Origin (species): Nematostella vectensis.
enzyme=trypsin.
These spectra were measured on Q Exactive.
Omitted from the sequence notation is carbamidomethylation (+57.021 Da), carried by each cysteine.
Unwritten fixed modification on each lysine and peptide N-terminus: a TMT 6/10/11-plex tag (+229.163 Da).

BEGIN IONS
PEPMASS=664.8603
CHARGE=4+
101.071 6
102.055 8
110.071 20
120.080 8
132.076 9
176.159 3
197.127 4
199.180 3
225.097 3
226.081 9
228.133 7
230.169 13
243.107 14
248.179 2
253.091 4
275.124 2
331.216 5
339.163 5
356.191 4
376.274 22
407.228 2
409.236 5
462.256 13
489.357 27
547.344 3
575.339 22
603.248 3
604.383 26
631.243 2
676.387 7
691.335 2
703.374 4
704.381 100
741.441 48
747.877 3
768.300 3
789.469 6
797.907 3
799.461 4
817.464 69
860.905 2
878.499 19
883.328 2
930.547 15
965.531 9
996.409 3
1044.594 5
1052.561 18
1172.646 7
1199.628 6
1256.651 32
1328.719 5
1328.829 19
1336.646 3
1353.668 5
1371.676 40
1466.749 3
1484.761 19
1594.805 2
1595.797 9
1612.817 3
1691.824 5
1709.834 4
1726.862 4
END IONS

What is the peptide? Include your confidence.
TMLELLNQLDGFSSHHDIK, very high, 99%

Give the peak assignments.
101.071 [Imm-Q], 102.055 [Imm-E], 110.071 [Imm-H], 120.080 [Imm-F], 225.097 [internal-SH], 228.133 [internal-LN], 230.169 [whole tag], 243.107 [internal-NQ], 253.091 [internal-HD], 275.124 [internal-HH], 331.216 [b1], 356.191 [internal-LNQ], 376.274 [y1], 462.256 [b2], 489.357 [y2], 547.344 [a3], 575.339 [b3], 604.383 [y3], 676.387 [a4], 704.381 [b4], 741.441 [y4], 789.469 [a5], 797.907 [y12-H2O²⁺], 799.461 [b5-H2O], 817.464 [b5], 878.499 [y5], 930.547 [b6], 965.531 [y6], 1044.594 [b7], 1052.561 [y7], 1172.646 [b8], 1199.628 [y8], 1256.651 [y9], 1353.668 [y10-H2O], 1371.676 [y10], 1466.749 [y11-H2O], 1484.761 [y11], 1594.805 [y12-H2O], 1595.797 [y12-NH3], 1612.817 [y12], 1709.834 [y13-NH3], 1726.862 [y13]

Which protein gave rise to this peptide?
AAA+ ATPase domain-containing protein (NEMVEDRAFT_v1g244951, A7SFP4), residues 298 to 316.

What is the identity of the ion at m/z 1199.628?
m/z 1199.628 is assigned as y8, that is, the last 8 residues (FSSHHDIK), charge 1+.

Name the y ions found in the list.
y1, y2, y3, y4, y5, y6, y7, y8, y9, y10, y11, y12 and y13.

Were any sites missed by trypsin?
Count: 0.